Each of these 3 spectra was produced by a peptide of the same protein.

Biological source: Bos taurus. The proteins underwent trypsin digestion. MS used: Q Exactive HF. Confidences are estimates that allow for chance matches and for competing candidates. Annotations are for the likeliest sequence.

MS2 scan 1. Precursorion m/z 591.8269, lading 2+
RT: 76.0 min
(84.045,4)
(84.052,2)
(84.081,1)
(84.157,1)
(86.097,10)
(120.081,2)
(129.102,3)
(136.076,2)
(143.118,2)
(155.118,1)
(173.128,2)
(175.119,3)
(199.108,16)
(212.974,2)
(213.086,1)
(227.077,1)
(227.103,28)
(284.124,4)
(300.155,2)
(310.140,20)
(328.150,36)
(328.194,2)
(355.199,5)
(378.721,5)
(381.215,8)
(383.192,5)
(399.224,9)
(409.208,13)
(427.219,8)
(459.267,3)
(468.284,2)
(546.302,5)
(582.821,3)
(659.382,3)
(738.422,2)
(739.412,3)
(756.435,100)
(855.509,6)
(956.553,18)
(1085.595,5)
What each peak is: 175.119 is y1 +R | 459.267 is y4 +AVN | 546.302 is y5 +S | 659.382 is y6 +L | 756.435 is y7 +P | 378.721 is y7^2+ | 855.509 is y8 +V | 956.553 is y9 +T | 1085.595 is y10 +E | 227.103 is b2 +PE | 328.150 is b3 +T | 427.219 is b4 +V | 738.422 is y7-18 | 739.412 is y7-17 | 310.140 is b3-18 | 409.208 is b4-18 | 199.108 is a2 | 300.155 is a3 | 399.224 is a4 | 582.821 is p-18^2+ | 468.284 is internal PLSAV | 84.045 is immonium E-18 | 86.097 is immonium L/I
ID: PETVPLSAVNR (99%)

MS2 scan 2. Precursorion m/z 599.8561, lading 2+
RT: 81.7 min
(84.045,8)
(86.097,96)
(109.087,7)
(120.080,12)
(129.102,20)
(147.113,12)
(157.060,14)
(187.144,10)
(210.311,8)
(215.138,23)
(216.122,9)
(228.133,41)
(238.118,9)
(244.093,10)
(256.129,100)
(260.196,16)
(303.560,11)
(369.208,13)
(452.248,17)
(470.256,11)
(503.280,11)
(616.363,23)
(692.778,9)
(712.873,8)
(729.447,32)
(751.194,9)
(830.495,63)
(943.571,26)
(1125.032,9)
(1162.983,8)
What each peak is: 147.113 is y1 +K | 260.196 is y2 +L | 503.280 is y4 +NE | 616.363 is y5 +L | 729.447 is y6 +L | 830.495 is y7 +T | 943.571 is y8 +I | 157.060 is b1 +[Formyl]-Q | 256.129 is b2 +V | 369.208 is b3 +I | 470.256 is b4 +T | 129.102 is y1-18 | 238.118 is b2-18 | 452.248 is b4-18 | 228.133 is a2 | 187.144 is internal IT-28 | 215.138 is internal IT | 244.093 is internal NE | 84.045 is immonium E-18 | 86.097 is immonium L/I
ID: [Formyl]-QVITLLNELK (90%)

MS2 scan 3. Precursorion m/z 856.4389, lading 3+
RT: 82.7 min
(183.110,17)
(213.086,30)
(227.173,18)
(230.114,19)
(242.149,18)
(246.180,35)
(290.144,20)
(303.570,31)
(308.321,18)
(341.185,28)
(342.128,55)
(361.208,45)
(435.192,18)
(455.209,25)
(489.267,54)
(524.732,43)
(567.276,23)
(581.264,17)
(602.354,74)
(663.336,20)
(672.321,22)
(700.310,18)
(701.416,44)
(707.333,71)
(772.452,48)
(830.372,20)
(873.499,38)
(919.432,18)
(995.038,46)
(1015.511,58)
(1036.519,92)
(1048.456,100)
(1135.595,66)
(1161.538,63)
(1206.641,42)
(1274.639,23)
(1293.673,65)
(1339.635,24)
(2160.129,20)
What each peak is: 246.180 is y2 +VK | 361.208 is y3 +D | 489.267 is y4 +Q | 602.354 is y5 +L | 701.416 is y6 +V | 772.452 is y7 +A | 873.499 is y8 +T | 1036.519 is y9 +M[Dioxidation] | 1135.595 is y10 +V | 1206.641 is y11 +A | 1293.673 is y12 +S | 707.333 is b7 | 1048.456 is b10 +PDE | 524.732 is b10^2+ | 1161.538 is b11 +L | 581.264 is b11^2+ | 1274.639 is b12 +L | 672.321 is b13-18^2+ | 213.086 is internal PD | 227.173 is internal LL | 242.149 is internal LQ | 342.128 is internal PDE | 435.192 is internal AVM[Dioxidation]T | 455.209 is internal PDEL
ID: GGFKDTTPDELLSAVM[Dioxidation]TAVLQDVK (90%)

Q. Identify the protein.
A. Acetyl-CoA acyltransferase 1 (ACAA1, Q3ZC41).

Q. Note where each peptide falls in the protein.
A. GGFKDTTPDELLSAVMTAVLQDVK (54-77), PETVPLSAVNR (111-121), QVITLLNELK (386-395).

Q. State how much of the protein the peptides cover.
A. 45 of the 424 residues, or 11%.